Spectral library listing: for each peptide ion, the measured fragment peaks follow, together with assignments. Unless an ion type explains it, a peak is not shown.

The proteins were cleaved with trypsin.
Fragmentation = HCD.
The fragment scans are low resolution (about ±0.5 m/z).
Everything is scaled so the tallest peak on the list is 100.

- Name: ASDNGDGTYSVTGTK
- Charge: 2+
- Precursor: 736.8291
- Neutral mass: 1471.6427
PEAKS
129.06;28 "y1-H2O"
159.03;33 "b2"
256.16;16 "b3-H2O"
388.13;25 "b4"
406.34;57 "y4"
428.17;17 "b5-NH3"
542.13;27 "b6-H2O"
592.41;21 "y6"
658.02;27 "y13²⁺"
728.15;16 "precursor-H2O²⁺"
755.30;36 "y7"
913.66;100 "y9"
950.44;33 "b10-H2O"
1028.75;16 "y10"
1383.63;22 "y14-H2O"
Reliability: very high, 99%